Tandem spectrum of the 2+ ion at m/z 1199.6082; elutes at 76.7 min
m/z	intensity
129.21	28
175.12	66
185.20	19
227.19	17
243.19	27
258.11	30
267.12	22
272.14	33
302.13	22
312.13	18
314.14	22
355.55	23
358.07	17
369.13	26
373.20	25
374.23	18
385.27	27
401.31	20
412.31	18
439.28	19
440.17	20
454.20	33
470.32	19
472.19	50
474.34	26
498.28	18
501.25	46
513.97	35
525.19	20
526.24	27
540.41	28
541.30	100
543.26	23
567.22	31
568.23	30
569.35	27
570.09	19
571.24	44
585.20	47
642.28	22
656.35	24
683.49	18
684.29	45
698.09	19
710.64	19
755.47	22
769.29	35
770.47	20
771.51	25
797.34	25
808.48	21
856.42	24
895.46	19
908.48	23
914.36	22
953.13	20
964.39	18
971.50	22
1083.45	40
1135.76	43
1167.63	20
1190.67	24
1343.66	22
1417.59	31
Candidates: {"LLDDGKEHFFINLSLDTAGHR": "near certain"}
Mods: none
Chemical formula: C107H164N30O33
Calculated monoisotopic mass: 2397.2077 Da
Explained intensity: 33%
Order taken from the database: D3-G5, F10-I11, N12-L13
Identified fragments: [(175.12, "y(1)"), (227.19, "b(2)"), (312.13, "y(2)"), (314.14, "a(3)"), (369.13, "y(3)"), (439.28, "b(4)-H2O"), (440.17, "y(4)"), (513.97, "b(5)"), (541.30, "y(5)"), (642.28, "b(6)"), (656.35, "y(6)"), (769.29, "y(7)"), (770.47, "y(7) isotope"), (771.51, "b(7)"), (856.42, "y(8)"), (908.48, "b(8)"), (1083.45, "y(10)"), (1190.67, "parent-H2O 2+"), (1343.66, "y(12)")]

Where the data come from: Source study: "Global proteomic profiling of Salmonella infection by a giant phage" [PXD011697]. The sample originates from Salmonella phage SPN3US. Proteins were proteolysed with trypsin. Source instrument: Orbitrap Fusion Lumos. MS2 resolution: low (0.5 m/z tolerance).